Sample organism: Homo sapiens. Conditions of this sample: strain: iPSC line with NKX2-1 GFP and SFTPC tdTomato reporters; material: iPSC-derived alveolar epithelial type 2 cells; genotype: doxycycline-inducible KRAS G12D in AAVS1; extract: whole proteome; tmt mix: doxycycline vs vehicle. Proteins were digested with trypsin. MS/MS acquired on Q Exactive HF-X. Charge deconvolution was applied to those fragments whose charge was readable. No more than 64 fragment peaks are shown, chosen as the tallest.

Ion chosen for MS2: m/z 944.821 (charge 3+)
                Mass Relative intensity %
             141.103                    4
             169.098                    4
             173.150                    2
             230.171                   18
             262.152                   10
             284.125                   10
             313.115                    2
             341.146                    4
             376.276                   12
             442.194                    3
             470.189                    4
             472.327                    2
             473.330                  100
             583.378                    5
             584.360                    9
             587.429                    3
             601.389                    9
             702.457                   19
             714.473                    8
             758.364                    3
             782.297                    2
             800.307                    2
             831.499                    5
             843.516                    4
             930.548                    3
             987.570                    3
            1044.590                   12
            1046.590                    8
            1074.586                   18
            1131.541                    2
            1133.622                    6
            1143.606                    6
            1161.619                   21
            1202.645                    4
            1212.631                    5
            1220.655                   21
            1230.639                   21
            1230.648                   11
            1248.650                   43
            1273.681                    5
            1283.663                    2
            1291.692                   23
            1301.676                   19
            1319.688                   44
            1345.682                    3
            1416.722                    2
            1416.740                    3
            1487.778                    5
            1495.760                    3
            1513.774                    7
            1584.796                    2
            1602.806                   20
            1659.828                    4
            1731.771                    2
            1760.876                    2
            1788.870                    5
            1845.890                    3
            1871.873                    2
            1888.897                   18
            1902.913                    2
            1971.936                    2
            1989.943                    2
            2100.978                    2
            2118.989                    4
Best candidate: [+229.1629]-K[+229.1629]DENESSAPADGEGGSELQPK[+229.1629] (prob. 99%)
Elemental formula: C110[13C]12H197N28[15N]3O45
Calculated mass: 2831.4393 Da
Matched intensity: 89%
Bond coverage: 19 of 20
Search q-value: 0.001
Protein match: Telomeric repeat-binding factor 2 (TERF2, Q15554)
Order taken from the database: N4-E5
Peak identities: y2 at 473.33, b8 at 1319.69, b7 at 1248.65, a8 at 1291.69, b7-18 at 1230.64, b6 at 1161.62, a7 at 1220.66, b11 at 1602.81, b8-18 at 1301.68, b2 at 702.46, b5 at 1074.59, cleaved tag at 230.17, y1 at 376.28, y8 at 1044.59, y10 at 1230.65, int. PAD at 284.13, y3-17 at 584.36, y3 at 601.39, a5 at 1046.59, y4 at 714.47, y13 at 1513.77, a6 at 1133.62, b6-18 at 1143.61, y3-18 at 583.38, b10 at 1487.78, b13 at 1788.87, b3 at 831.50, int. PADGE at 470.19, int. AP-28 at 141.10, int. AP at 169.10, y5 at 843.52, b12 at 1659.83, int. PADG at 341.15, b17 at 2118.99, b1 at 587.43, b9 at 1416.74, y6 at 930.55, y7 at 987.57, y11 at 1345.68, b14 at 1845.89, y13-18 at 1495.76, b15 at 1902.91, b17-18 at 2100.98, a13 at 1760.88, y12 at 1416.72, b16 at 1989.94, b16-18 at 1971.94